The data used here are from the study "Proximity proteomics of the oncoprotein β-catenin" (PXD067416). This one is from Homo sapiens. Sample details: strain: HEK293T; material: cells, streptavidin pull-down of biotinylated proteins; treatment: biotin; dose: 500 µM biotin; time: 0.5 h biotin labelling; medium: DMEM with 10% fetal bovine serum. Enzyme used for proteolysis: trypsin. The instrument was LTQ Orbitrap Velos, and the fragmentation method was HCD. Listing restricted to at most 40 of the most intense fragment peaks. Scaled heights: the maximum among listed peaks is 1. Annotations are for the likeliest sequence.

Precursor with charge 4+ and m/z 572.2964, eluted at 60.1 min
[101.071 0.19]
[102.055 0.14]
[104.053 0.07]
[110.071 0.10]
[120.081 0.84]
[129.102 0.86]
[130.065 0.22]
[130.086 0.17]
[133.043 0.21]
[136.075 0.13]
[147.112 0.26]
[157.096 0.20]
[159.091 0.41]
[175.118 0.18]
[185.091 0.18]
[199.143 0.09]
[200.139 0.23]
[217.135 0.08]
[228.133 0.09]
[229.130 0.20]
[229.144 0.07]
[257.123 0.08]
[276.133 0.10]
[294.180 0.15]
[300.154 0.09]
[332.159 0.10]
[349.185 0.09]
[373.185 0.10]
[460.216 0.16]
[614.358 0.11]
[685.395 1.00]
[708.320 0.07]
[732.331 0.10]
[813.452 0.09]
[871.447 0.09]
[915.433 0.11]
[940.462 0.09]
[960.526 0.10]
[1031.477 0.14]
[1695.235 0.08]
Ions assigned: y(1)+ +K = 147.112 | y(2)+ +F = 294.180 | y(1)-H2O+ = 129.102 | y(1)-NH3+ = 130.086 | b(2)-H2O++ = 120.081 | int QGA = 257.123 | int SWV = 373.185 | Imm-Q = 101.071 | Imm-E = 102.055 | Imm-Y = 136.075 | Imm-W = 159.091
Top hit: KQGAQFKEYRPETGSWVFK
Conf.: 60%